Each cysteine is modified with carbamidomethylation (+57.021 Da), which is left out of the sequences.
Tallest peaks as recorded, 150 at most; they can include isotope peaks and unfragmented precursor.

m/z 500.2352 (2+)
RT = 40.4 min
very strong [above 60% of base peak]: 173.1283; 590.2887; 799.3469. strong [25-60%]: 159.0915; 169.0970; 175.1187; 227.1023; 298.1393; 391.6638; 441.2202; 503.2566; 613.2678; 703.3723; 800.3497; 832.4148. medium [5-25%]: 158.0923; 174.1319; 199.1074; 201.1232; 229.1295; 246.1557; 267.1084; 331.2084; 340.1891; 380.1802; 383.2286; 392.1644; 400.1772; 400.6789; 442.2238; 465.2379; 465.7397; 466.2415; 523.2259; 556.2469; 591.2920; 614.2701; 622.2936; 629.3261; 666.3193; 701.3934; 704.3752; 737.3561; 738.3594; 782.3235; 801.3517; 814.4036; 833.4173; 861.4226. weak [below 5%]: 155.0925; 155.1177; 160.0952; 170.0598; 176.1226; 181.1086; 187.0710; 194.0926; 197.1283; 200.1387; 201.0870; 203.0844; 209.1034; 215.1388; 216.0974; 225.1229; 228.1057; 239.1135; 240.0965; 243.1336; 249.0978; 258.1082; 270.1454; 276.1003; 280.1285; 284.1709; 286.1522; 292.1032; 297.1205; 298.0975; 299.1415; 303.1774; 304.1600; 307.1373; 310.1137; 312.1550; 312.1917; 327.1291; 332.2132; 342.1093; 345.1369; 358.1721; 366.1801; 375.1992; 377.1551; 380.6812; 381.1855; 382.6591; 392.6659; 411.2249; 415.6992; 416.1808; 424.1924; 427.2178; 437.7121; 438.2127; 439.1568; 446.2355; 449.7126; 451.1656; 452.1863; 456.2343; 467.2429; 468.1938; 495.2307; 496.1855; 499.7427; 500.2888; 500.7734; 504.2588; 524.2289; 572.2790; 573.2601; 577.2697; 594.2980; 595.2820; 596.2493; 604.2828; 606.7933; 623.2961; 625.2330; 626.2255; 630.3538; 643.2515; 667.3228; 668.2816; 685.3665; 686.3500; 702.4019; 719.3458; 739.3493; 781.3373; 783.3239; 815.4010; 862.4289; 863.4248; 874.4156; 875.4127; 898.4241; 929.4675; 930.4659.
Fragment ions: y_1-NH3 (158.0923), imm W (159.0915), imm W iso1 (160.0952), a_2 (173.1283), a_2 iso1 (174.1319), y_1 (175.1187), y_1 iso1 (176.1226), b_2 (201.1232), int(HE-CO) (239.1135), int(HE-H2O) (249.0978), int(HE) (267.1084), y_2-H2O (286.1522), y_2 (304.1600), y_5++ (307.1373), int(GDH) (310.1137), y_6-NH3++ (391.6638), y_6-NH3++ iso1 (392.1644), y_6-NH3++ iso2 (392.6659), y_6++ (400.1772), y_6++ iso1 (400.6789), y_3-NH3 (424.1924), int(GDHE) (439.1568), y_3 (441.2202), y_3 iso1 (442.2238), y_7++ (449.7126), y_4 (556.2469), y_5 (613.2678), y_5 iso1 (614.2701), y_6-H2O (781.3373), y_6-NH3 (782.3235), y_6-NH3 iso1 (783.3239), y_6 (799.3469), y_6 iso1 (800.3497), y_6 iso2 (801.3517), y_7 (898.4241)
Call: TVWGDHER
Match confidence: 99%
Modifications: none
Elemental formula: C43H62N14O14
Calculated mass: 998.4570 Da
Intensity explained: 42%
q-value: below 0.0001
Likely also present: APEISGAEAR, 2+, precursor 500.76. Ions: b_2 (169.0970), y_2 (246.1557), b_3 (298.1393), y_3 (375.1992), b_4 (411.2249), y_4 (446.2355), y_5 (503.2566), y_6 (590.2887), y_7 (703.3723), y_8 (832.4148), y_9 (929.4675)

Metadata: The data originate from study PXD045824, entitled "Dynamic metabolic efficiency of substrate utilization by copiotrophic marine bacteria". The study covers Alteromonas macleodii and Ruegeria pomeroyi DSS-3. Conditions of this sample: strain: DSS-3; material: cells; medium: acetate. The sample was digested using trypsin. For these measurements the instrument was Orbitrap Fusion.